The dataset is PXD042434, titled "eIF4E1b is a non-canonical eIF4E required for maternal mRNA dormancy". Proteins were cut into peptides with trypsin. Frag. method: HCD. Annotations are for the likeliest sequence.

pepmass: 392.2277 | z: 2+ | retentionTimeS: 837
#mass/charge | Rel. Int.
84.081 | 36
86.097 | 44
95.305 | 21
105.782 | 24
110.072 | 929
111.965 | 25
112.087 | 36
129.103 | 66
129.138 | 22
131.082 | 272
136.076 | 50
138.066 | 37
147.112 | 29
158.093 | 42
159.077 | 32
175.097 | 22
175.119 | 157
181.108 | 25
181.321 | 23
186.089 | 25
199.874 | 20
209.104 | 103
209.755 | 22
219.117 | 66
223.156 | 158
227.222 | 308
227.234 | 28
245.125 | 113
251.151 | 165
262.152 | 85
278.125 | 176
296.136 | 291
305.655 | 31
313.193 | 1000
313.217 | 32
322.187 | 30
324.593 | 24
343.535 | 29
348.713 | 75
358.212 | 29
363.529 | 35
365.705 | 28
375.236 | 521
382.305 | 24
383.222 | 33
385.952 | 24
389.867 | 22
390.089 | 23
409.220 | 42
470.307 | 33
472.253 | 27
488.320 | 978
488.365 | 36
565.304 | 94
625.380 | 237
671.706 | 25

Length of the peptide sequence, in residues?
Number of residues: 7.

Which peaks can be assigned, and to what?
y_5^2+ 313.19; y_4 488.32; imm. H 110.07; y_3 375.24; b_3 296.14; a_2 131.08; y_5 625.38; b_3-18 278.13; HL internal 251.15; HL-28 internal 223.16; y_1 175.12; y_2-17 245.13; AH internal 209.10; y_2 262.15; y_6^2+ 348.71; imm. L/I 86.10; y_1-17 158.09; b_4 409.22; imm. R-17 112.09; precursor-18^2+ 383.22; y_4-18 470.31; b_2 159.08; AHL internal 322.19; y_3-17 358.21; AH-28 internal 181.11

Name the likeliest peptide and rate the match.
SAHLISR, confident